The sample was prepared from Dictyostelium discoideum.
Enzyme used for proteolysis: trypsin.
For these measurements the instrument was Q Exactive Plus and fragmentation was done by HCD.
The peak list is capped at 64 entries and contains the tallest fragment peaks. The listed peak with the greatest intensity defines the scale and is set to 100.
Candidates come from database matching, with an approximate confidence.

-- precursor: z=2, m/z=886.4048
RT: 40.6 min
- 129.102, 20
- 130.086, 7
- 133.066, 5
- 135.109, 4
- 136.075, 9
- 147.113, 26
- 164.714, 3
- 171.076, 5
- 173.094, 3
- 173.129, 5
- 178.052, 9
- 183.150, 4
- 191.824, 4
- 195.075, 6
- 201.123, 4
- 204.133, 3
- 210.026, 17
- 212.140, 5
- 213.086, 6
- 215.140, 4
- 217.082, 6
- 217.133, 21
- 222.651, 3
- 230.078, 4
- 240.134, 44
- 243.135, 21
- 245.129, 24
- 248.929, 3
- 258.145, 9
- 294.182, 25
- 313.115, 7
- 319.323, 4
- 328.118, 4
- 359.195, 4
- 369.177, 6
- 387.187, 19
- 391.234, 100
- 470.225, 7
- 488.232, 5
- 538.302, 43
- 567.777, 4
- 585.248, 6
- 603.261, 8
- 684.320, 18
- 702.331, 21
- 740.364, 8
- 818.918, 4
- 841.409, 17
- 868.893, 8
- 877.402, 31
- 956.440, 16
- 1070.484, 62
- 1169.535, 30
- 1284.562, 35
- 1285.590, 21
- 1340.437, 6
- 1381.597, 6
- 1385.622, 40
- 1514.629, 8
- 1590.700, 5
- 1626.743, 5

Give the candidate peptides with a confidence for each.
GSLETDVNDTSDFPFK (prob. 0.99)

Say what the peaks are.
147.11 is y1, 294.18 is y2, 391.23 is y3, 538.30 is y4, 740.36 is y6, 841.41 is y7, 956.44 is y8, 1070.48 is y9, 1169.54 is y10, 1284.56 is y11, 1385.62 is y12, 258.15 is b3, 387.19 is b4, 488.23 is b5, 603.26 is b6, 702.33 is b7, 129.10 is y1-H2O, 130.09 is y1-NH3, 240.13 is b3-H2O, 369.18 is b4-H2O, 470.23 is b5-H2O, 585.25 is b6-H2O, 684.32 is b7-H2O, 359.20 is a4, 877.40 is parent-H2O++, 173.13 is internal-SL-CO, 201.12 is internal-SL, 215.14 is internal-LE-CO, 217.08 is internal-TD, 217.13 is internal-FP-CO, 230.08 is internal-ND, 243.14 is internal-LE, 245.13 is internal-FP